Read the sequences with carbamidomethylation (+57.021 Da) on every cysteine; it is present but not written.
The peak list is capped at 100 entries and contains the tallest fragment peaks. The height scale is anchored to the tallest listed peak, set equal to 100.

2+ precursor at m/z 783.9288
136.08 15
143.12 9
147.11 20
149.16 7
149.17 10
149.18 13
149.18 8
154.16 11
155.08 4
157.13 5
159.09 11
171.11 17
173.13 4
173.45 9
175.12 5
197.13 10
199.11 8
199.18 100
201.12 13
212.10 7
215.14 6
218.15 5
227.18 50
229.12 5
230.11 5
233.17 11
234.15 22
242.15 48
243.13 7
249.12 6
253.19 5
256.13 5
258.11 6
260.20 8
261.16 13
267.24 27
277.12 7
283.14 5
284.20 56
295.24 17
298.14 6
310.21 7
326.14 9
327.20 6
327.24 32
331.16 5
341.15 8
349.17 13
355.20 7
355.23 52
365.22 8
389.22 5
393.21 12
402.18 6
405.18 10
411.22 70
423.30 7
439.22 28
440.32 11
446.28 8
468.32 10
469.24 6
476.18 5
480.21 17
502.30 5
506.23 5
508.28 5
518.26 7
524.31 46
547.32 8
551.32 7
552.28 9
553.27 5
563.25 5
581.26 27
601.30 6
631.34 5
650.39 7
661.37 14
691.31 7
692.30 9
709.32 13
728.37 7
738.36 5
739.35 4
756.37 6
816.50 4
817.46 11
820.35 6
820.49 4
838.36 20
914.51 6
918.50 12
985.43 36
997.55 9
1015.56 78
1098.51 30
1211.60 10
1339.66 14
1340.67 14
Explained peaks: 147.11 = y1, 159.09 = imm. W, 199.18 = a2, 227.18 = b2, 256.13 = internal-PTG, 260.20 = y2, 326.14 = internal-LN[Ammonia-loss]D, 355.20 = internal-PTGV, 402.18 = internal-NTW, 411.22 = a4, 439.22 = b4, 446.28 = y3, 469.24 = internal-PTGVN, 508.28 = y9²⁺, 547.32 = y4, 631.34 = b6-H2O, 661.37 = y5, 817.46 = y7, 918.50 = y8, 997.55 = y9-H2O, 1015.56 = y9
Peptide call: ILN[Ammonia-loss]DLPTGVNTWLK (prob. 65%); or LLN[Ammonia-loss]DLPTGVNTWLK (prob. 5%)
The I/L forms fit the peaks equally well.
Observed mass: 1565.843 Da

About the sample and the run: The sample under study is from Fusobacterium nucleatum subsp. nucleatum ATCC 23726. Cleavage enzyme: trypsin. Fragmentation by HCD; spectra measured on Orbitrap Fusion.